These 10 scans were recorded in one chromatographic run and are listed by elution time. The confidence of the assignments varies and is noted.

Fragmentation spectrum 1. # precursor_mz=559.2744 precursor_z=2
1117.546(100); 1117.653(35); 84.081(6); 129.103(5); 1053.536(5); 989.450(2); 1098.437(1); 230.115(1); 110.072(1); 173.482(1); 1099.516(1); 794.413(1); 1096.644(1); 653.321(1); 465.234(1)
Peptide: KMM[+15.9949]FVKSSGS - 30% or KM[+15.9949]MFVKSSGS - 25%
Measured neutral mass: 1116.534 Da
Fragment assignments (first sequence):
ion	m/z
immonium K-NH3	84.081
y5+	465.234
b5+	653.321
y9+	989.450

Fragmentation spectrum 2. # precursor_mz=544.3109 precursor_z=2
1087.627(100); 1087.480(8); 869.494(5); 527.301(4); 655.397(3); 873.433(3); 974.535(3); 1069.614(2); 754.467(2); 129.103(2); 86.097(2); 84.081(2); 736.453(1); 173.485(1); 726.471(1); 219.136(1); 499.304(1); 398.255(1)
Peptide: RIQEKVDSI - 90%
Mods: none | Precursor mass error: +3.6 ppm | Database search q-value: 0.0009 | From protein: Spectrin beta chain, non-erythrocytic 1 (SPTBN1, Q01082) | Organism: Homo sapiens | Measured neutral mass: 1086.607 Da | Stretches of unproven order: R1-Q3, S8-I9
Fragment assignments:
ion	m/z
immonium K-NH3	84.081
immonium L/I	86.097
y2+	219.136
b3+	398.255
a4+	499.304
b4+	527.301
b5+	655.397
a6+	726.471
b6-H2O+	736.453
b6+	754.467
b7+	869.494
p+	1087.627

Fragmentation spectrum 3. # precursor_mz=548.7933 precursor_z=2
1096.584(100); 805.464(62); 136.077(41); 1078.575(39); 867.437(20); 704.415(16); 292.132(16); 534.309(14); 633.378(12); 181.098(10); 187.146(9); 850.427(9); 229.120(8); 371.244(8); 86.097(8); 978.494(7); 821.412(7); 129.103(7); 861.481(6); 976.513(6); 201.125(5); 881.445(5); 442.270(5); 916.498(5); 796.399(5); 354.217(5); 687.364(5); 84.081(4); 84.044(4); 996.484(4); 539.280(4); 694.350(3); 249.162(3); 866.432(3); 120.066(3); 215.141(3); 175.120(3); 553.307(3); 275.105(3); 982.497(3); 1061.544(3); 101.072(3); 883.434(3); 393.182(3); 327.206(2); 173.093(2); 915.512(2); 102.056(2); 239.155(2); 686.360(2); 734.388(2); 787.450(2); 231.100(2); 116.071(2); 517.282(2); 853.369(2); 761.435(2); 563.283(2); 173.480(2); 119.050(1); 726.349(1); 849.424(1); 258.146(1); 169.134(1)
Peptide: YQTAVYPVR - 99%
Mods: none | Precursor mass error: +0.7 ppm | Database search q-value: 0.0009 | From protein: Myelin-associated neurite-outgrowth inhibitor (FAM168B, A1KXE4) | Organism: Homo sapiens | Measured neutral mass: 1095.572 Da | Stretches of unproven order: Y1-Q2, P7-V8
Fragment assignments:
ion	m/z
immonium Q-NH3	84.044
immonium Q	101.072
immonium Y	136.077
y1+	175.120
b2-NH3+	275.105
b2+	292.132
y3-NH3+	354.217
y3+	371.244
b3+	393.182
y4-NH3+	517.282
y4+	534.309
b5+	563.283
y5+	633.378
y6+	704.415
b6+	726.349
y7-H2O+	787.450
y7+	805.464
y8-H2O+	915.512
y8-NH3+	916.498
p+	1096.584

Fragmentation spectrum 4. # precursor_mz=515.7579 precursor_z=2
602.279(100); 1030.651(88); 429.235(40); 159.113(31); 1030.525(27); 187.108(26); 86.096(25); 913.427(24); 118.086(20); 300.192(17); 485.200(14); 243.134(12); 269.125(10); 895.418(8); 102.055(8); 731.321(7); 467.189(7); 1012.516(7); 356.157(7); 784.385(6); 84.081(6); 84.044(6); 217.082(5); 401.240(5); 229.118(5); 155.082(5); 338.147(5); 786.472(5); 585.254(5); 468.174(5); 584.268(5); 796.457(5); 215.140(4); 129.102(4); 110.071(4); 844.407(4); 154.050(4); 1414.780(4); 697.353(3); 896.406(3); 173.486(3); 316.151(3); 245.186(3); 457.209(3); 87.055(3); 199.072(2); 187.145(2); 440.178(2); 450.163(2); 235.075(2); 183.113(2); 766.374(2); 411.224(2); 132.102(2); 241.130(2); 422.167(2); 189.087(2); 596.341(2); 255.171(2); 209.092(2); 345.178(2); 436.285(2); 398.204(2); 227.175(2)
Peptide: SVLEPGNSEV - 99%
Mods: none | Precursor mass error: +3.3 ppm | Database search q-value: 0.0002 | From protein: RNA-binding protein RO60 (RO60, P10155) | Organism: Homo sapiens | Measured neutral mass: 1029.501 Da | Stretches of unproven order: S1-V2, P5-N7
Fragment assignments:
ion	m/z
immonium E-H2O	84.044
immonium L/I	86.096
immonium N	87.055
immonium E	102.055
y1+	118.086
PG internal	155.082
a2+	159.113
b2+	187.108
SE-CO internal	189.087
SE-H2O internal	199.072
LE-CO internal	215.140
SE internal	217.082
y2-H2O+	229.118
LE internal	243.134
PGN internal	269.125
b3+	300.192
y3-H2O+	316.151
PGNS internal	356.157
a4+	401.240
b4-H2O+	411.224
b4+	429.235
PGNSE internal	485.200
y6-H2O+	584.268
y6-NH3+	585.254
y6+	602.279
b7+	697.353
y7+	731.321
b8-H2O+	766.374
b8+	784.385
y8+	844.407
b9-H2O+	895.418
b9-NH3+	896.406
b9+	913.427

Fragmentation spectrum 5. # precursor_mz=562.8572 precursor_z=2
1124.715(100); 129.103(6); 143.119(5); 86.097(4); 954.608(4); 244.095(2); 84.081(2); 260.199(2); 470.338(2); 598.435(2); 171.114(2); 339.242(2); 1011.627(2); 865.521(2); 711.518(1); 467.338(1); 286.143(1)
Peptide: GLDQIKPLKL - 99%
Mods: none | Precursor mass error: +3.0 ppm | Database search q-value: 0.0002 | From protein: Translocation protein SEC63 homolog (SEC63, Q9UGP8) | Organism: Homo sapiens | Measured neutral mass: 1123.700 Da | Stretches of unproven order: G1-L2, P7-L8, K9-L10
Fragment assignments:
ion	m/z
immonium K-NH3	84.081
immonium L/I	86.097
a2+	143.119
b2+	171.114
y2+	260.199
b3+	286.143
y4+	470.338
y5+	598.435
y6+	711.518
b8+	865.521
y8+	954.608
p+	1124.715

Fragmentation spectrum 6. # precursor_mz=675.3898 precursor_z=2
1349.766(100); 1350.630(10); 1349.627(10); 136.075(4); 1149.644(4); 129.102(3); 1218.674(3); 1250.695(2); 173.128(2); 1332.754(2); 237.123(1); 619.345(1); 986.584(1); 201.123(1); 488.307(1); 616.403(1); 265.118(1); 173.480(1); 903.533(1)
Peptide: VTYEQLKKLDL - 90%
Mods: none | Precursor mass error: +3.6 ppm | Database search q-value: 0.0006 | From protein: Kidney mitochondrial carrier protein 1 (SLC25A30, Q5SVS4) | Organism: Homo sapiens | Measured neutral mass: 1348.765 Da | Stretches of unproven order: E4-L6, K8-D10
Fragment assignments:
ion	m/z
immonium Y	136.075
a2+	173.128
b2+	201.123
y4+	488.307
y5+	616.403
y8+	986.584
y9+	1149.644
b10+	1218.674
y10+	1250.695
p+	1349.766

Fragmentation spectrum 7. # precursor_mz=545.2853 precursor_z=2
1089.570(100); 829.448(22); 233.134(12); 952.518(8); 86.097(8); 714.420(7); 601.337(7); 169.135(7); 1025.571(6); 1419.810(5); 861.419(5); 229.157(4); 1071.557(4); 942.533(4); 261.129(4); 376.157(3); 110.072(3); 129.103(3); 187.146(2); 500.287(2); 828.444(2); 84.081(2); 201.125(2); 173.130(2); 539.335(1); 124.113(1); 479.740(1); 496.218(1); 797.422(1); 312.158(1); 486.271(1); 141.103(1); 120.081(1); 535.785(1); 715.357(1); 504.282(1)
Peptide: M[+15.9949]LDITRDPL - 99%
Mods: oxidation on M1 | Precursor mass error: +2.2 ppm | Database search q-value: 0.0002 | From protein: Tyrosine-protein phosphatase non-receptor type 13 (PTPN13, Q12923) | Organism: Homo sapiens | Measured neutral mass: 1088.556 Da | Stretches of unproven order: R6-D7
Fragment assignments:
ion	m/z
immonium L/I	86.097
y2+	229.157
a2+	233.134
b2+	261.129
b3-CH4SO+	312.158
b3+	376.157
b8++	479.740
DITR internal	486.271
y4+	500.287
y5+	601.337
y6+	714.420
b7-CH4SO+	797.422
y7+	829.448
b7+	861.419
y8+	942.533
p+	1089.570

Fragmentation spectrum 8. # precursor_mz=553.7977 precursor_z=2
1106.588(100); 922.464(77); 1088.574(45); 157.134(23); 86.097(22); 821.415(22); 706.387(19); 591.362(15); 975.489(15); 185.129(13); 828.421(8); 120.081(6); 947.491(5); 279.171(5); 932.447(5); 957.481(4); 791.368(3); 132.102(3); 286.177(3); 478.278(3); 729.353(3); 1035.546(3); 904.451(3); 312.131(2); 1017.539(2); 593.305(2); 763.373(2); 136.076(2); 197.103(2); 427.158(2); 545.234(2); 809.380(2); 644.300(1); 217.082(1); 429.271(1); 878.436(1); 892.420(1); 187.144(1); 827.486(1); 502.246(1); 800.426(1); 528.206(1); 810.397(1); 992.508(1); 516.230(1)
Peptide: ALTDDGRVFL - 99%
Mods: none | Precursor mass error: +3.7 ppm | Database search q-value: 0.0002 | From protein: Regulator of chromosome condensation (RCC1, P18754) | Organism: Homo sapiens | Measured neutral mass: 1105.581 Da | Stretches of unproven order: G6-R7
Fragment assignments:
ion	m/z
immonium L/I	86.097
immonium F	120.081
y1+	132.102
a2+	157.134
b2+	185.129
TD internal	217.082
y2+	279.171
b3+	286.177
b5+	516.230
y5+	591.362
y6+	706.387
b7+	729.353
a8+	800.426
y7+	821.415
b8+	828.421
y8-H2O+	904.451
y8+	922.464
a9+	947.491
b9-H2O+	957.481
b9+	975.489
y9-H2O+	1017.539
y9+	1035.546
p+	1106.588

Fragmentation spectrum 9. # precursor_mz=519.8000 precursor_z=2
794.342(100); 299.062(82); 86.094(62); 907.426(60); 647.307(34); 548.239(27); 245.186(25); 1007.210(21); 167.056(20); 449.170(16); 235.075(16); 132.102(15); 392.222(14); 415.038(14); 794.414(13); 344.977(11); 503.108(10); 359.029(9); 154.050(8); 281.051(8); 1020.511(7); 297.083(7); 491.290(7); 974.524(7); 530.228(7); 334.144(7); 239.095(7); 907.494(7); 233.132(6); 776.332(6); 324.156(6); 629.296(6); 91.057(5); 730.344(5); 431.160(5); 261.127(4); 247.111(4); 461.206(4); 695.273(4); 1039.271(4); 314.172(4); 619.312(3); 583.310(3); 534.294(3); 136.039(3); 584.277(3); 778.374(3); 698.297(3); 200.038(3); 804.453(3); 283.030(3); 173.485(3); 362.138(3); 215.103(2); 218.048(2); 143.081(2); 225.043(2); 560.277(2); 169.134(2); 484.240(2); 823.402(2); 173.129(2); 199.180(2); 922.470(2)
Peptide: TLLGYVM[+15.9949]LL - 80%
Measured neutral mass: 1037.585 Da
Fragment assignments:
ion	m/z
immonium L/I	86.094
y1+	132.102
y2+	245.186
y3+	392.222
y4+	491.290
b7+	794.414
b8+	907.494

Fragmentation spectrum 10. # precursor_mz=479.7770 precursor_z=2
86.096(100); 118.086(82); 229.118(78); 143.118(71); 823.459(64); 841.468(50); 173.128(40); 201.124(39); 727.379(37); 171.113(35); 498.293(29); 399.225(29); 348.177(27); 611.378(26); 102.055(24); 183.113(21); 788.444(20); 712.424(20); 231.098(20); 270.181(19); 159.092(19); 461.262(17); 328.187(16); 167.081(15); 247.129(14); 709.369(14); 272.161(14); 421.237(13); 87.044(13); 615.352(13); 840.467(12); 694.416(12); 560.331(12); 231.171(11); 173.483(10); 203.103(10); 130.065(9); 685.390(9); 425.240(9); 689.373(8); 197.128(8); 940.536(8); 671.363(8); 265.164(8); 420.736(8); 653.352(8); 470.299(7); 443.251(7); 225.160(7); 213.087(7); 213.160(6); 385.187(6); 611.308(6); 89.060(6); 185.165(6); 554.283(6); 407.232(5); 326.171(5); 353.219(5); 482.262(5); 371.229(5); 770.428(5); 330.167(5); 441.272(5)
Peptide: GIVEVLTEV - 99%
Mods: none | Precursor mass error: +1.2 ppm | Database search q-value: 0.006 | From protein: E3 ubiquitin-protein ligase MIB2 (MIB2, Q96AX9) | Organism: Homo sapiens | Measured neutral mass: 957.539 Da | Stretches of unproven order: G1-I2
Fragment assignments:
ion	m/z
immonium L/I	86.096
immonium E	102.055
y1+	118.086
a2+	143.118
b2+	171.113
IV-CO internal	185.165
TE-CO internal	203.103
TE-H2O internal	213.087
IV internal	213.160
y2-H2O+	229.118
TE internal	231.098
y2+	247.129
b3+	270.181
VEV internal	328.187
y3-H2O+	330.167
y3+	348.177
a4+	371.229
b4+	399.225
IVEV internal	441.272
y4-H2O+	443.251
y4+	461.262
a5+	470.299
b5+	498.293
y5+	560.331
b6+	611.378
y6-H2O+	671.363
y6+	689.373
b7-H2O+	694.416
b7+	712.424
y7-H2O+	770.428
y7+	788.444
b8-H2O+	823.459
b8+	841.468
Likely co-fragmented peptide: SLAAPTWLV, 2+, precursor 479.27. Ions: b2+ 201.124, y2+ 231.171, b3+ 272.161, y5+ 615.352, b7+ 727.379, b8+ 840.467

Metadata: The sample was obtained from Homo sapiens. Recorded for this sample: run type: fraction series; strain: SK-N-MC expressing HLA-A*02:01; material: cells; health: Ewing sarcoma; treatment: untreated; extract: HLA class I peptides (bb7.2 immunoprecipitation); fraction: 4. These peptides were analyzed without prior protease digestion. Instrument | Orbitrap Fusion.